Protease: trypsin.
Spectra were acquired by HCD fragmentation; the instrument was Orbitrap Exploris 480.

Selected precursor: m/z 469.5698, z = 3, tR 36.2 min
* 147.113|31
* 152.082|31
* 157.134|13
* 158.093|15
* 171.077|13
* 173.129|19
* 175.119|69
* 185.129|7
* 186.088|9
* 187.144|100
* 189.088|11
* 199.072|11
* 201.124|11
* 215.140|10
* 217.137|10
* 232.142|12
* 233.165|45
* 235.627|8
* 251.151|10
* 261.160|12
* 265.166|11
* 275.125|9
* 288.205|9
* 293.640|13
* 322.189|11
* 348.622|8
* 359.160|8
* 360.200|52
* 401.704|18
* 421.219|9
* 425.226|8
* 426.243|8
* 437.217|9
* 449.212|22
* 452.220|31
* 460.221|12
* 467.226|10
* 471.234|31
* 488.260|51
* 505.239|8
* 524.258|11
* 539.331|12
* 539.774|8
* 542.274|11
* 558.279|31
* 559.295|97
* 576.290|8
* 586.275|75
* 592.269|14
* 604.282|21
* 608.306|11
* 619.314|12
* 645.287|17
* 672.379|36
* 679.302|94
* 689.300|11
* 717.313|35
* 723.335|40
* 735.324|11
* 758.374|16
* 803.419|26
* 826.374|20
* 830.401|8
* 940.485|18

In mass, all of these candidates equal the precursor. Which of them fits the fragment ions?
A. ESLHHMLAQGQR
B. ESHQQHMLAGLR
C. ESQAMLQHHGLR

The peptide is ESLHHMLAQGQR (A). How many b and y ions does each candidate match? 12 for A, 2 for B and 2 for C.

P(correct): 99%
Peaks accounted for: y1 at 175.12, y3 at 360.20, y4 at 488.26, y5 at 559.30, y6 at 672.38, y7 at 803.42, y8 at 940.49, b4 at 467.23, b5 at 604.28, b6 at 735.32, b8²⁺ at 460.22, b9²⁺ at 524.26, y1-NH3 at 158.09, y4-NH3 at 471.23, y5-NH3 at 542.27, b2-H2O at 199.07, b4-H2O at 449.21, b5-H2O at 586.28, b5-H2O²⁺ at 293.64, b6-H2O at 717.31, b6-H2O²⁺ at 359.16, b7-H2O at 830.40, a2 at 189.09, a5 at 576.29, internal-LA-CO at 157.13, internal-SL-CO at 173.13, internal-LA at 185.13, internal-QG at 186.09, internal-SL at 201.12, internal-LH at 251.15, internal-HH at 275.13